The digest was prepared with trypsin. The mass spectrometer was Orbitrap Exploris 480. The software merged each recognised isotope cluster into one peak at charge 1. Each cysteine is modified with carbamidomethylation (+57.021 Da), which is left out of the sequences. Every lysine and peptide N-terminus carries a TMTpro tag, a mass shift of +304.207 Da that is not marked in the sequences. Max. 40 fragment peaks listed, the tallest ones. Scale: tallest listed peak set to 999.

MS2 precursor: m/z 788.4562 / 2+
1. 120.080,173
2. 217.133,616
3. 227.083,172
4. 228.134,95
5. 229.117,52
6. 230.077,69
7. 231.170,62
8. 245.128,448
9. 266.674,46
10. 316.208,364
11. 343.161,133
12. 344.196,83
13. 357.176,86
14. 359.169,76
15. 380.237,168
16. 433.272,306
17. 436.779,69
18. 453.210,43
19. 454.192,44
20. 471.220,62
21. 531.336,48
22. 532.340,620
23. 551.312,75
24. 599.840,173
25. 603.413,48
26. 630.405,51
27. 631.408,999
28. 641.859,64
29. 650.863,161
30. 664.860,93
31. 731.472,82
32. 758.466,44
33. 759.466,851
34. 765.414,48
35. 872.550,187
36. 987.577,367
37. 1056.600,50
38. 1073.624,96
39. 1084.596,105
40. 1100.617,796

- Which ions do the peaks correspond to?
  y(2) +VL = 231.170; b(1) +Q = 433.272; b(2) +V = 532.340; b(3) +V = 631.408; b(4) +Q = 759.466; b(5) +L = 872.550; b(6) +D = 987.577; b(7)-17 = 1084.596; a(3) = 603.413; a(4) = 731.472; int. PF-28 = 217.133; int. VQ = 228.134; int. LD = 229.117; int. DN = 230.077; int. PF = 245.128; int. LDN = 343.161; int. PFV = 344.196; int. QLD = 357.176; int. NPF = 359.169; int. QLDN = 471.220; imm. F = 120.080

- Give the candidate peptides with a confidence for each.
  QVVQLDNPFVL, 99%

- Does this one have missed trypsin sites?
  The peptide contains none.